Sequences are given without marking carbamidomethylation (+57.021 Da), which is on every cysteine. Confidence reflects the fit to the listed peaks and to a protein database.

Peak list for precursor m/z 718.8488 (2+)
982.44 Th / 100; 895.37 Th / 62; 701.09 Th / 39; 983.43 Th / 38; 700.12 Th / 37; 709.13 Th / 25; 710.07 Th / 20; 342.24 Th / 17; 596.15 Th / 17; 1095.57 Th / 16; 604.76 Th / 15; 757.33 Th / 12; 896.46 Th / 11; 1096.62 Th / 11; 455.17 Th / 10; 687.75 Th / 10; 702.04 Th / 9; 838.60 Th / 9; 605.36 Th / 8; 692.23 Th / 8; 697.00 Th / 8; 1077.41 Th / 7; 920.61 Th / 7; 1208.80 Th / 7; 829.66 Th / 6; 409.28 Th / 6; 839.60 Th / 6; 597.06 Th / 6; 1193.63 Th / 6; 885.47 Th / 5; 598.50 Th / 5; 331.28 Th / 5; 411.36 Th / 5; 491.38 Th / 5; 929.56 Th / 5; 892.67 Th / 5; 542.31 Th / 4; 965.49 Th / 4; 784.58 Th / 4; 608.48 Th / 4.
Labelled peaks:
| m/z | ion |
|---|---|
| 331.28 | y(3) +SPK |
| 608.48 | y(5) +YN |
| 838.60 | y(7) +DD |
| 895.37 | y(8) +G |
| 982.44 | y(9) +S |
| 1095.57 | y(10) +L |
| 1208.80 | y(11) +L |
| 604.76 | y(11) 2+ |
| 342.24 | b(3) +LDL |
| 455.17 | b(4) +L |
| 542.31 | b(5) +S |
| 829.66 | b(8) +GDD |
| 1193.63 | b(11) +YNS |
| 965.49 | y(9)-NH3 |
| 1077.41 | y(10)-H2O |
| 839.60 | y(7) iso1 |
| 896.46 | y(8) iso1 |
| 983.43 | y(9) iso1 |
| 1096.62 | y(10) iso1 |
Likeliest peptide: LDLLSGDDYNSPK
Conf.: 0.99
Modified residues: none; Chemical formula: C62H97N15O24; Monoisotopic mass: 1435.6831 Da; Intensity explained: 58%; Order not shown by the fragments: L1-D2, Y9-N10, P12-K13

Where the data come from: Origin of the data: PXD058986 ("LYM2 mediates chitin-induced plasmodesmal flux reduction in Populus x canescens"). Sample: Populus tremula x Populus alba. Conditions of this sample: strain: INRA 717-1B4; material: leaf; extract: chitin bead affinity pull-down, SDS-PAGE gel slice in-gel tryptic digest. Peptides were produced with trypsin as the protease. Measurements were performed with LTQ Orbitrap Velos as the instrument. MS2 resolution: low (0.5 m/z tolerance).